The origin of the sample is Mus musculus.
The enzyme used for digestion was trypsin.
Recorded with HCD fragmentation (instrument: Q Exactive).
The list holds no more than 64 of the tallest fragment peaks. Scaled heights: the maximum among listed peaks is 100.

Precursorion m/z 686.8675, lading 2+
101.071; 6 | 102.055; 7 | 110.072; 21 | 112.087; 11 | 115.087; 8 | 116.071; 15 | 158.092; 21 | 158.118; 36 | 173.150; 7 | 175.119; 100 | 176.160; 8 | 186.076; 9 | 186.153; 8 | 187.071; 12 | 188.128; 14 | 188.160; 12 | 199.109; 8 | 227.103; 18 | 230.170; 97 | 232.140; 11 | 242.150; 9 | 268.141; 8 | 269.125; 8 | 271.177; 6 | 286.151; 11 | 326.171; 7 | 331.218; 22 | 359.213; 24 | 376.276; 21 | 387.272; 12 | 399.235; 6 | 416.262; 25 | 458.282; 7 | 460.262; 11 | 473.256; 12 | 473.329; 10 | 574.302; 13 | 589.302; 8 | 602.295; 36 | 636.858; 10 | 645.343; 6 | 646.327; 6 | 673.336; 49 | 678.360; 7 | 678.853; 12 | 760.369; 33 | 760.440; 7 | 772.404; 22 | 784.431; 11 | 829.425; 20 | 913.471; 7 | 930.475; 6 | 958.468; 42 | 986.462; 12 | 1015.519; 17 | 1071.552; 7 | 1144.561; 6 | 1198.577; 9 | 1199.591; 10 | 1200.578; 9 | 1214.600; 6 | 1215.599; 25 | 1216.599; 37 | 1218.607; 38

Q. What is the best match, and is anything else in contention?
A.
1. [TMT6plex]-TEEGNPEVLR - 99%

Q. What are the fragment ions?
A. y1+ = 175.119, y3+ = 387.272, y7+ = 784.431, y8+ = 913.471, b1+ = 331.218, b2+ = 460.262, b3+ = 589.302, b4+ = 646.327, b5+ = 760.369, b7+ = 986.462, y1-NH3+ = 158.092, y2-NH3+ = 271.177, a7+ = 958.468, p-NH3++ = 678.360, GNP internal = 269.125, PEV internal = 326.171, Imm-E = 102.055, Imm-R-NH3 = 112.087, tag ion = 230.170

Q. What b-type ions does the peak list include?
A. b1, b2, b3, b4, b5 and b7.

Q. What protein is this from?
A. Son of sevenless homolog 1 (Sos1, Q62245), residues 940 to 949 (shared; other genes: 1).

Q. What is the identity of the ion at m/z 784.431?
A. The peak at m/z 784.431 is y7+: the last 7 residues (GNPEVLR), charge 1+.